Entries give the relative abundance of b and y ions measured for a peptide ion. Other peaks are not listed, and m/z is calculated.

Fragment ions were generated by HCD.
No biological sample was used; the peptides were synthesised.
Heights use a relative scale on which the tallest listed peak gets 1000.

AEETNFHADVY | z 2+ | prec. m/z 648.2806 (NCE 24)
productMz = 182.081 | ab = 900 | annotation = y1
productMz = 201.087 | ab = 1000 | annotation = b2
productMz = 281.150 | ab = 210 | annotation = y2
productMz = 330.130 | ab = 180 | annotation = b3
productMz = 396.177 | ab = 10 | annotation = y3
productMz = 431.177 | ab = 80 | annotation = b4
productMz = 467.214 | ab = 10 | annotation = y4
productMz = 508.209 | ab = 210 | annotation = b9++
productMz = 545.220 | ab = 30 | annotation = b5
productMz = 548.241 | ab = 60 | annotation = y9++
productMz = 557.744 | ab = 170 | annotation = b10++
productMz = 604.273 | ab = 140 | annotation = y5
productMz = 612.762 | ab = 50 | annotation = y10++
productMz = 692.289 | ab = 30 | annotation = b6
productMz = 751.341 | ab = 110 | annotation = y6
productMz = 829.348 | ab = 60 | annotation = b7
productMz = 865.384 | ab = 180 | annotation = y7
productMz = 900.385 | ab = 50 | annotation = b8
productMz = 966.432 | ab = 380 | annotation = y8
productMz = 1015.412 | ab = 400 | annotation = b9
productMz = 1095.474 | ab = 590 | annotation = y9
productMz = 1114.480 | ab = 490 | annotation = b10
productMz = 1224.517 | ab = 20 | annotation = y10

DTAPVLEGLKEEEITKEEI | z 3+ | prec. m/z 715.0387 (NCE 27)
productMz = 132.102 | ab = 40 | annotation = y1
productMz = 217.082 | ab = 140 | annotation = b2
productMz = 288.119 | ab = 40 | annotation = b3
productMz = 385.172 | ab = 10 | annotation = b4
productMz = 390.187 | ab = 20 | annotation = y3
productMz = 484.240 | ab = 20 | annotation = b5
productMz = 518.282 | ab = 40 | annotation = y4
productMz = 597.324 | ab = 10 | annotation = b6
productMz = 619.330 | ab = 820 | annotation = y5
productMz = 624.322 | ab = 30 | annotation = y10++
productMz = 709.375 | ab = 160 | annotation = y12++
productMz = 732.414 | ab = 40 | annotation = y6
productMz = 773.896 | ab = 130 | annotation = y13++
productMz = 830.438 | ab = 270 | annotation = y14++
productMz = 861.456 | ab = 20 | annotation = y7
productMz = 879.972 | ab = 100 | annotation = y15++
productMz = 928.499 | ab = 1000 | annotation = y16++
productMz = 964.017 | ab = 280 | annotation = y17++
productMz = 990.499 | ab = 20 | annotation = y8
productMz = 1006.507 | ab = 20 | annotation = b18++
productMz = 1119.542 | ab = 20 | annotation = y9

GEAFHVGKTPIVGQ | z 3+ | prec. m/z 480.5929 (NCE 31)
productMz = 147.076 | ab = 490 | annotation = y1
productMz = 187.071 | ab = 1000 | annotation = b2
productMz = 204.098 | ab = 600 | annotation = y2
productMz = 258.108 | ab = 100 | annotation = b3
productMz = 303.166 | ab = 110 | annotation = y3
productMz = 464.238 | ab = 40 | annotation = b9++
productMz = 512.764 | ab = 90 | annotation = b10++
productMz = 513.303 | ab = 110 | annotation = y5
productMz = 518.301 | ab = 210 | annotation = y10++
productMz = 542.236 | ab = 90 | annotation = b5
productMz = 569.306 | ab = 80 | annotation = b11++
productMz = 618.840 | ab = 30 | annotation = b12++
productMz = 627.354 | ab = 90 | annotation = y12++
productMz = 641.304 | ab = 170 | annotation = b6
productMz = 647.351 | ab = 70 | annotation = b13++
productMz = 698.326 | ab = 40 | annotation = b7
productMz = 799.467 | ab = 180 | annotation = y8
productMz = 826.421 | ab = 50 | annotation = b8
productMz = 898.536 | ab = 70 | annotation = y9
productMz = 927.468 | ab = 60 | annotation = b9

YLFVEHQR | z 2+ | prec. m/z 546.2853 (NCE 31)
productMz = 175.119 | ab = 60 | annotation = y1
productMz = 277.155 | ab = 420 | annotation = b2
productMz = 285.143 | ab = 10 | annotation = y4++
productMz = 303.178 | ab = 60 | annotation = y2
productMz = 334.677 | ab = 70 | annotation = y5++
productMz = 408.212 | ab = 470 | annotation = y6++
productMz = 424.223 | ab = 120 | annotation = b3
productMz = 440.236 | ab = 240 | annotation = y3
productMz = 464.754 | ab = 180 | annotation = y7++
productMz = 569.279 | ab = 490 | annotation = y4
productMz = 668.347 | ab = 490 | annotation = y5
productMz = 815.416 | ab = 1000 | annotation = y6
productMz = 928.500 | ab = 90 | annotation = y7

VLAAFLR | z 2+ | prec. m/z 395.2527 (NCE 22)
productMz = 175.119 | ab = 10 | annotation = y1
productMz = 213.160 | ab = 260 | annotation = b2
productMz = 284.197 | ab = 40 | annotation = b3
productMz = 345.719 | ab = 30 | annotation = y6++
productMz = 435.271 | ab = 60 | annotation = y3
productMz = 506.309 | ab = 140 | annotation = y4
productMz = 577.346 | ab = 1000 | annotation = y5
productMz = 690.430 | ab = 130 | annotation = y6

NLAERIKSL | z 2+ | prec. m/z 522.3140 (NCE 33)
productMz = 132.102 | ab = 80 | annotation = y1
productMz = 219.134 | ab = 200 | annotation = y2
productMz = 228.134 | ab = 190 | annotation = b2
productMz = 299.171 | ab = 50 | annotation = b3
productMz = 347.229 | ab = 40 | annotation = y3
productMz = 408.751 | ab = 70 | annotation = y7++
productMz = 413.251 | ab = 20 | annotation = b7++
productMz = 456.767 | ab = 120 | annotation = b8++
productMz = 465.293 | ab = 120 | annotation = y8++
productMz = 584.315 | ab = 40 | annotation = b5
productMz = 616.414 | ab = 60 | annotation = y5
productMz = 697.399 | ab = 50 | annotation = b6
productMz = 745.457 | ab = 230 | annotation = y6
productMz = 816.494 | ab = 1000 | annotation = y7
productMz = 825.494 | ab = 200 | annotation = b7
productMz = 929.578 | ab = 40 | annotation = y8

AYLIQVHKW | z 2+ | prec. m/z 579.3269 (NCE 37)
productMz = 205.097 | ab = 969 | annotation = y1
productMz = 235.108 | ab = 875 | annotation = b2
productMz = 285.163 | ab = 31 | annotation = y4++
productMz = 333.192 | ab = 281 | annotation = y2
productMz = 348.192 | ab = 250 | annotation = b3
productMz = 349.193 | ab = 31 | annotation = y5++
productMz = 405.735 | ab = 62 | annotation = y6++
productMz = 413.235 | ab = 62 | annotation = b7++
productMz = 470.251 | ab = 438 | annotation = y3
productMz = 569.319 | ab = 125 | annotation = y4
productMz = 697.378 | ab = 156 | annotation = y5
productMz = 810.462 | ab = 219 | annotation = y6
productMz = 825.462 | ab = 1000 | annotation = b7
productMz = 923.546 | ab = 125 | annotation = y7

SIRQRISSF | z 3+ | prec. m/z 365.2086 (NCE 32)
productMz = 166.086 | ab = 1000 | annotation = y1
productMz = 201.123 | ab = 140 | annotation = b2
productMz = 253.118 | ab = 80 | annotation = y2
productMz = 321.196 | ab = 900 | annotation = b5++
productMz = 357.224 | ab = 110 | annotation = b3
productMz = 377.738 | ab = 140 | annotation = b6++
productMz = 421.254 | ab = 620 | annotation = b7++
productMz = 447.251 | ab = 160 | annotation = y7++
productMz = 464.770 | ab = 570 | annotation = b8++
productMz = 485.283 | ab = 60 | annotation = b4
productMz = 503.793 | ab = 40 | annotation = y8++
productMz = 641.384 | ab = 30 | annotation = b5
productMz = 841.500 | ab = 40 | annotation = b7

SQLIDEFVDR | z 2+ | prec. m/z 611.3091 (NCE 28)
productMz = 175.119 | ab = 80 | annotation = y1
productMz = 216.098 | ab = 1000 | annotation = b2
productMz = 290.146 | ab = 50 | annotation = y2
productMz = 329.182 | ab = 500 | annotation = b3
productMz = 389.214 | ab = 50 | annotation = y3
productMz = 442.266 | ab = 50 | annotation = b4
productMz = 503.764 | ab = 20 | annotation = y8++
productMz = 536.283 | ab = 120 | annotation = y4
productMz = 665.325 | ab = 190 | annotation = y5
productMz = 780.352 | ab = 820 | annotation = y6
productMz = 893.436 | ab = 780 | annotation = y7
productMz = 1006.520 | ab = 950 | annotation = y8

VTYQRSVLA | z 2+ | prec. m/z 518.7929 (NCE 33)
productMz = 201.123 | ab = 260 | annotation = b2
productMz = 203.139 | ab = 230 | annotation = y2
productMz = 368.193 | ab = 50 | annotation = b6++
productMz = 417.727 | ab = 20 | annotation = b7++
productMz = 545.341 | ab = 90 | annotation = y5
productMz = 648.346 | ab = 50 | annotation = b5
productMz = 673.399 | ab = 270 | annotation = y6
productMz = 735.378 | ab = 320 | annotation = b6
productMz = 834.447 | ab = 510 | annotation = b7
productMz = 836.462 | ab = 1000 | annotation = y7
productMz = 937.510 | ab = 440 | annotation = y8

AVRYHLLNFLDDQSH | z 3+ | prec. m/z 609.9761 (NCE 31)
productMz = 156.077 | ab = 540 | annotation = y1
productMz = 171.113 | ab = 10 | annotation = b2
productMz = 243.109 | ab = 280 | annotation = y2
productMz = 314.172 | ab = 650 | annotation = b5++
productMz = 327.214 | ab = 60 | annotation = b3
productMz = 357.656 | ab = 20 | annotation = y6++
productMz = 370.714 | ab = 1000 | annotation = b6++
productMz = 371.167 | ab = 110 | annotation = y3
productMz = 427.256 | ab = 480 | annotation = b7++
productMz = 431.190 | ab = 20 | annotation = y7++
productMz = 484.277 | ab = 970 | annotation = b8++
productMz = 486.194 | ab = 200 | annotation = y4
productMz = 488.212 | ab = 10 | annotation = y8++
productMz = 557.811 | ab = 370 | annotation = b9++
productMz = 601.221 | ab = 530 | annotation = y5
productMz = 614.353 | ab = 50 | annotation = b10++
productMz = 627.336 | ab = 1000 | annotation = b5
productMz = 671.867 | ab = 70 | annotation = b11++
productMz = 714.305 | ab = 400 | annotation = y6
productMz = 729.380 | ab = 70 | annotation = b12++
productMz = 740.420 | ab = 360 | annotation = b6
productMz = 793.410 | ab = 30 | annotation = b13++
productMz = 829.408 | ab = 10 | annotation = y13++
productMz = 836.926 | ab = 20 | annotation = b14++
productMz = 853.504 | ab = 130 | annotation = b7
productMz = 861.374 | ab = 190 | annotation = y7
productMz = 967.547 | ab = 80 | annotation = b8
productMz = 975.417 | ab = 310 | annotation = y8
productMz = 1088.501 | ab = 90 | annotation = y9
productMz = 1114.616 | ab = 20 | annotation = b9

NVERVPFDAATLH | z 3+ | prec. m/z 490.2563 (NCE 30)
productMz = 156.077 | ab = 1000 | annotation = y1
productMz = 214.119 | ab = 180 | annotation = b2
productMz = 256.645 | ab = 40 | annotation = y5++
productMz = 269.161 | ab = 220 | annotation = y2
productMz = 299.669 | ab = 50 | annotation = b5++
productMz = 343.161 | ab = 120 | annotation = b3
productMz = 348.195 | ab = 60 | annotation = b6++
productMz = 370.208 | ab = 240 | annotation = y3
productMz = 436.219 | ab = 130 | annotation = y8++
productMz = 441.246 | ab = 250 | annotation = y4
productMz = 479.243 | ab = 50 | annotation = b8++
productMz = 499.262 | ab = 130 | annotation = b4
productMz = 512.283 | ab = 300 | annotation = y5
productMz = 563.804 | ab = 130 | annotation = y10++
productMz = 598.331 | ab = 240 | annotation = b5
productMz = 627.310 | ab = 880 | annotation = y6
productMz = 628.325 | ab = 970 | annotation = y11++
productMz = 677.859 | ab = 150 | annotation = y12++
productMz = 774.378 | ab = 150 | annotation = y7
productMz = 842.452 | ab = 60 | annotation = b7
productMz = 871.431 | ab = 80 | annotation = y8